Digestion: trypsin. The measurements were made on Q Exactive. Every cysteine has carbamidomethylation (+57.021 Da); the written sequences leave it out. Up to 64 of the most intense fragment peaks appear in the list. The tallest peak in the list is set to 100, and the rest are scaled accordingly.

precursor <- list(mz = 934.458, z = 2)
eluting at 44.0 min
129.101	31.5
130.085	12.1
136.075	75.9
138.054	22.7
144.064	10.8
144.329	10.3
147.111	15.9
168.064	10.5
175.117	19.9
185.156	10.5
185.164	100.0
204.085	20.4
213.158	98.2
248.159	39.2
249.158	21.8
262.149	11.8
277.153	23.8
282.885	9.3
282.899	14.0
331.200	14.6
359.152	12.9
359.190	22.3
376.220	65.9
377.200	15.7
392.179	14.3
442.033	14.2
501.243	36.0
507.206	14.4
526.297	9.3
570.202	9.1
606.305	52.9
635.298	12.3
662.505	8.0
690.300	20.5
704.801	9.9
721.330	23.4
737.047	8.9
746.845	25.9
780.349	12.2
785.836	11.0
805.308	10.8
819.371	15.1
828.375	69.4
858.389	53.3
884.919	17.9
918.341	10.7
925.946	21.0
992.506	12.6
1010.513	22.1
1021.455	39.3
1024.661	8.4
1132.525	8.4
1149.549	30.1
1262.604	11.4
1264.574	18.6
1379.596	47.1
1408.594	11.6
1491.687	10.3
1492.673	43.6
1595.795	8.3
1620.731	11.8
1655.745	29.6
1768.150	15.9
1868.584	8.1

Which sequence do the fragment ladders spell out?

Given a precursor m/z of 934.458 and a charge of 2+, the neutral mass equals 1866.901 Da.

From the C-terminus, the y series, with water plus one proton (19.018) as its origin:
y1 147.111: +128.093 = K
y2 248.159: +101.048 = T
y3 377.200: +129.041 = E
y5 606.305: +229.105 = a gap that may be Q + T (this step gives no order)
y6 721.330: +115.025 = D
y7 858.389: +137.059 = H
y8 1021.455: +163.066 = Y
y9 1149.549: +128.094 = K
y10 1264.574: +115.025 = D
y11 1379.596: +115.022 = D
y12 1492.673: +113.077 = L/I
y13 1655.745: +163.072 = Y
Between the last y ion and the whole peptide (MH+): 212.16 = a gap that may be L/I + V (this step gives no order)

The b ions, taken from the N-terminus, build up from a proton (1.007):
b2 213.158: +212.151 = a gap that may be L/I + V (this step gives no order)
b3 376.220: +163.062 = Y
b? 1010.513: +634.293 = a gap, not read here
b? 1262.604: +252.091 = a gap that may be D + H (this step gives no order)

The steps fix {212.151}YLDDKYHD{229.105}ETK, where a mass stands for residues that they leave open. L = Leu or Ile.

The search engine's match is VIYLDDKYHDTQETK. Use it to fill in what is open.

Gap 212.151 -> VI (212.152)
Gap 229.105 -> TQ (229.106)
The whole peptide comes to 1866.900 Da, against 1866.901 measured.

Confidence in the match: 99%
Assignments:
y1 147.111
y2 248.159
y3 377.200
y5 606.305
y6 721.330
y7 858.389
y8 1021.455
y9 1149.549
y10 1264.574
y11 1379.596
y11(2+) 690.300
y12 1492.673
y12(2+) 746.845
y13 1655.745
y13(2+) 828.375
y14(2+) 884.919
b2 213.158
b3 376.220
b8 1010.513
b10 1262.604
b12 1491.687
b13 1620.731
y1-H2O 129.101
y1-NH3 130.085
y3-H2O 359.190
y9-NH3 1132.525
y13-H2O(2+) 819.371
b8-H2O 992.506
a2 185.164
internal IY-CO 249.158
internal IY 277.153
internal DDK 359.152
internal YLD 392.179
internal YLDD 507.206
imm(Y) 136.075